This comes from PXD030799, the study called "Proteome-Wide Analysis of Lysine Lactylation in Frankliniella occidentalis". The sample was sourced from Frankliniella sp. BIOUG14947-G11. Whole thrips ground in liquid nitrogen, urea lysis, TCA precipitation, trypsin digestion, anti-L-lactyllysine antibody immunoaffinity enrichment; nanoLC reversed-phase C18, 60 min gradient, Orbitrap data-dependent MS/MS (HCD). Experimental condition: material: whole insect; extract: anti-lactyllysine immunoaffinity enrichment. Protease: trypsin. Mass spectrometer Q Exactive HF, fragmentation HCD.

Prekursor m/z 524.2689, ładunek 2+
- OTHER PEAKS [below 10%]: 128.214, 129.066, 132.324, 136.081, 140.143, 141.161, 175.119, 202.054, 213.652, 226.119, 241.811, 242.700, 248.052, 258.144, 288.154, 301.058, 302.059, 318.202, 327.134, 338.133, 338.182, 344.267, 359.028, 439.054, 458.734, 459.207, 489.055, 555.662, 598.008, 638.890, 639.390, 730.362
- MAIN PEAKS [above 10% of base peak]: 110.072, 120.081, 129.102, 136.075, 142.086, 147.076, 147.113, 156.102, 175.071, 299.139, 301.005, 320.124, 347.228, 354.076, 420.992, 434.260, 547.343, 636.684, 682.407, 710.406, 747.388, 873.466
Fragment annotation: y1+ (147.11), y2+ (347.23), y3+ (434.26), y4+ (547.34), y5+ (710.41), y6+ (873.47), b2+ (175.07), b3+ (338.13), y1-H2O+ (129.10), b3-H2O+ (320.12), a2+ (147.08), Y immonium (136.08)
Top hit: SSYYLSK[Lactyl]K
Confidence in the match: probable, 90%
Elemental formula: C48H74N10O16
Error: -4.9 ppm
Explained intensity: 41%
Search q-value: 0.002
Neutral mass: 1046.523 Da
Order not shown by the fragments: none